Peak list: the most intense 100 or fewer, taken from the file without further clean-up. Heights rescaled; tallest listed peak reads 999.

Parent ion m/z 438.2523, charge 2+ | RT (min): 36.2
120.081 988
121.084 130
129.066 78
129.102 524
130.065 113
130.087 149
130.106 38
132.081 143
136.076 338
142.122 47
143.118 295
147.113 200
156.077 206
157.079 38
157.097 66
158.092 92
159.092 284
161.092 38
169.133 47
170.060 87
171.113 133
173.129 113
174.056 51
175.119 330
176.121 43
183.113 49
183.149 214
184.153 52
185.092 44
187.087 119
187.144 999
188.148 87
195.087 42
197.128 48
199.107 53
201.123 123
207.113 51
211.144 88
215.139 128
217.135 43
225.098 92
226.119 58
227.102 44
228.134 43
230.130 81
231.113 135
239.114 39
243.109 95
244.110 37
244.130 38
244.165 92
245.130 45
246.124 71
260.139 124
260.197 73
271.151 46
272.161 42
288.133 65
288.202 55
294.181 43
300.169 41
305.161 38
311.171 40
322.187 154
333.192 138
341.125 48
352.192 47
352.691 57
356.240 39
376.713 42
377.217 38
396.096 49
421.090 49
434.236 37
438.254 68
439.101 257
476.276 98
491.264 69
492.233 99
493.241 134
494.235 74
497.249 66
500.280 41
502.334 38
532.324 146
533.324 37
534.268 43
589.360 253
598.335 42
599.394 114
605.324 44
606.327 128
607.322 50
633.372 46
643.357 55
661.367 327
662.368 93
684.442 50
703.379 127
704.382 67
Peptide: TLGLGTWK - 95%
Mods: none
Share of listed intensity explained: 30%
Bond coverage: 6 of 7
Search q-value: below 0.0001
Neutral mass: 874.490 Da
Termini: one end was not made by the enzyme
Order not fixed by the main ion series: T1-L2
Ions assigned: 147.113 y1, 333.192 y2, 434.236 y3, 491.264 y4, 661.367 y6, 215.139 b2, 272.161 b3, 129.102 y1-H2O, 130.087 y1-NH3, 643.357 y6-H2O, 197.128 b2-H2O, 187.144 a2, 244.165 a3, 438.254 precursor++, 228.134 internal-GLG, 159.092 W immonium, 130.106 y1-H2O isotope, 188.148 a2 isotope, 662.368 y6 isotope

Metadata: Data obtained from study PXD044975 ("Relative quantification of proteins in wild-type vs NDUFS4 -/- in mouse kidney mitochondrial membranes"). The specimen is from Mus musculus. The study examines how loss of complex I subunit NDUFS4, in a mouse model of Leigh syndrome, affects complex I structure, assembly and function. This dataset gives label-free relative quantification of proteins in kidney mitochondrial membranes from wild-type and ndufs4 knockout littermates, with repeated injections of one sample per genotype. Experimental condition: material: kidney mitochondrial membranes; genotype: wild type; health: healthy; time: age 4-5 weeks. Digestion was done with trypsin. Spectra were acquired by HCD fragmentation; the instrument was Q Exactive HF.